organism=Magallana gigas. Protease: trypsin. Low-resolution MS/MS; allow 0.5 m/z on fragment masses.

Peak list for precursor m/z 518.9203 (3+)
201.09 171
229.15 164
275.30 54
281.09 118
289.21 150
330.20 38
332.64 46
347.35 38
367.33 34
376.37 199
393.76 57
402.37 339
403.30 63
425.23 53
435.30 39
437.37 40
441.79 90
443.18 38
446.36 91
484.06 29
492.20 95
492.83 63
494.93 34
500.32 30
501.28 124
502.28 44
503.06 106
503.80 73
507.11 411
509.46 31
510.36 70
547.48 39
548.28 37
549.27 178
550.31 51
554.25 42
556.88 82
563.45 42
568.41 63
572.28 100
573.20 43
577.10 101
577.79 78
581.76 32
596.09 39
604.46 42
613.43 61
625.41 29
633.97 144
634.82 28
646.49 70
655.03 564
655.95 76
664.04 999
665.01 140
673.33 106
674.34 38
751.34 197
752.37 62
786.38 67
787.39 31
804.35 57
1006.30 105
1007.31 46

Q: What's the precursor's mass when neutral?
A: Subtract 1.00728 from the m/z and multiply the result by 3: 1553.739 Da.

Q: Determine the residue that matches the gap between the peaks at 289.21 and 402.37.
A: A residue mass of 113.08, that of leucine or isoleucine (L/I), matches the observed gap of 113.16.

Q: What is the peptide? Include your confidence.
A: DITIETMSDFLNR
Assignment confidence: very high

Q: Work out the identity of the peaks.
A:
a2	201.09
b2	229.15
y2	289.21
b3	330.20
y5++	332.64
y6++	376.37
y3	402.37
y3 isotope	403.30
b4-H2O	425.23
y7++	441.79
b4	443.18
b8++	446.36
y8++	492.20
b9++	503.80
y4	549.27
y4 isotope	550.31
b5-H2O	554.25
y9++	556.88
b5	572.28
b5 isotope	573.20
b10++	577.10
y10++	613.43
b11++	633.97
y11-H2O++	655.03
y11++	664.04
b6	673.33
b6 isotope	674.34
y6	751.34
y6 isotope	752.37
b7-H2O	786.38
b7-H2O isotope	787.39
b7	804.35
b9	1006.30
b9 isotope	1007.31